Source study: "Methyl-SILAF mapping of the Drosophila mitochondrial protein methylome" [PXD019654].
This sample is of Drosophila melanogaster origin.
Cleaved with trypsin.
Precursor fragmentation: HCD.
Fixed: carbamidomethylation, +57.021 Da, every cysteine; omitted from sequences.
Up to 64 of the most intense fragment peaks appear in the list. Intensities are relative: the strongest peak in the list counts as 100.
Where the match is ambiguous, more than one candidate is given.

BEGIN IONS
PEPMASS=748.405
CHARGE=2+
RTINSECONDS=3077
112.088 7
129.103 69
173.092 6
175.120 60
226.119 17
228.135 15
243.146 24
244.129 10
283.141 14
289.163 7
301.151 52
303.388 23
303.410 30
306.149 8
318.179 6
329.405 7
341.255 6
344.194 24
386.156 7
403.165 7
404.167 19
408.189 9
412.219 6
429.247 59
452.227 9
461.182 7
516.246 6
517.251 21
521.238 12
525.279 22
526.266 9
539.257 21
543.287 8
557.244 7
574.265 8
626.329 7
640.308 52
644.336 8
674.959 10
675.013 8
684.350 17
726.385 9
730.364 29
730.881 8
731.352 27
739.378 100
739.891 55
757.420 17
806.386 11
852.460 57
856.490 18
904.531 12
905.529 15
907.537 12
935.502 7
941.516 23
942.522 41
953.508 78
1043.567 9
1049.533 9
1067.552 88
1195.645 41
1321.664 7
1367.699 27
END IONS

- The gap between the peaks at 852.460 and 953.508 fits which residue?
  Between the peaks lies a gap of 101.048, matching threonine (T), for which the residue mass is 101.048.

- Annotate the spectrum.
  112.088 imm R-NH3 | 175.120 y1 | 243.146 int. KN | 244.129 int. DK | 283.141 b3-H2O | 289.163 y2 | 301.151 b3 | 344.194 int. KNT | 412.219 b4-NH3 | 429.247 b4 | 452.227 y3 | 525.279 b5-H2O | 526.266 b5-NH3 | 539.257 y4 | 543.287 b5 | 626.329 b6-H2O | 640.308 y5 | 644.336 b6 | 684.350 y12 2+ | 739.378 y6 | 739.891 parent-NH3 2+ | 757.420 b7 | 852.460 y7 | 856.490 b8 | 935.502 y8-H2O | 953.508 y8 | 1049.533 y9-H2O | 1067.552 y9 | 1195.645 y10 | 1367.699 y12

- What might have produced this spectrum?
  KGDKNTIVTSYNR
Match probability: 90%
Next best: none

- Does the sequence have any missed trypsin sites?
  The enzyme failed to cut after K1 and K4, giving a count of 2.

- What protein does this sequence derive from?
  Aconitate hydratase, mitochondrial (mAcon1, Q9VIE8), residues 470 to 482.

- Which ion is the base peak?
  The peak at m/z 739.378 is y6: the last 6 residues (VTSYNR), charge 1+.